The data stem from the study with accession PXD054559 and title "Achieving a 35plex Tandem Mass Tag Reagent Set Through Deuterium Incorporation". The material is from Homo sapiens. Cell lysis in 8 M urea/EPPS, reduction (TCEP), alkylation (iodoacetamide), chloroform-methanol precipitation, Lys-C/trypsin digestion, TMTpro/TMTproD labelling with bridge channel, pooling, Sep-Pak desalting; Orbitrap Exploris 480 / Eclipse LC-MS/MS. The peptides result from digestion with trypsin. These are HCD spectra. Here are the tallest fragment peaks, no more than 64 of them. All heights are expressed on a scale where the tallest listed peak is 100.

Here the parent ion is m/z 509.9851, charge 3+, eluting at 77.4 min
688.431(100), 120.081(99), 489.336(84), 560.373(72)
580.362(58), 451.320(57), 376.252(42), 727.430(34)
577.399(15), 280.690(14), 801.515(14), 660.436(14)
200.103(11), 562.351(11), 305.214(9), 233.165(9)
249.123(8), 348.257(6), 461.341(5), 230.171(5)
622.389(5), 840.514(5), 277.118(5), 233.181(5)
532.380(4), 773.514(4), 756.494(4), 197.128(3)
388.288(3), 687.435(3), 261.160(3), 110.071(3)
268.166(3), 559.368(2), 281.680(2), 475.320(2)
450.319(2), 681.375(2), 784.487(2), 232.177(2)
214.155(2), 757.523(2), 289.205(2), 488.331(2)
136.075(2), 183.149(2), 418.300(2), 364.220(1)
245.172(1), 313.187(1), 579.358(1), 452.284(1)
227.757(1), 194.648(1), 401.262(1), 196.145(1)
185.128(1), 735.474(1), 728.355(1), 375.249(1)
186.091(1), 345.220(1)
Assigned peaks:
451.320  y1 +K(tmtpro)
580.362  y2 +E
727.430  y3 +F
364.220  y3^2
840.514  y4 +L
376.252  b1 +(tmtpro)-A
489.336  b2 +I
560.373  b3 +A
688.431  b4 +Q
801.515  b5 +L
562.351  y2-H2O
281.680  y2-H2O^2
784.487  b5-NH3
348.257  a1
461.341  a2
532.380  a3
660.436  a4
185.128  int(IA)
200.103  int(AQ)
233.165  int(LF-CO)
249.123  int(FE-CO)
261.160  int(LF)
277.118  int(FE)
313.187  int(IAQ)
120.081  imm(F)
305.214  whole tag
Proposed peptides: {"(tmtpro)-AIAQLFEK(tmtpro)": "99%"}
Theoretical neutral mass: 1526.9318 Da
Error: +1.1 ppm
Explained intensity: 86%
Cleavages seen: 7 of 7
Protein's organism: Homo sapiens
Neutral mass: 1526.933 Da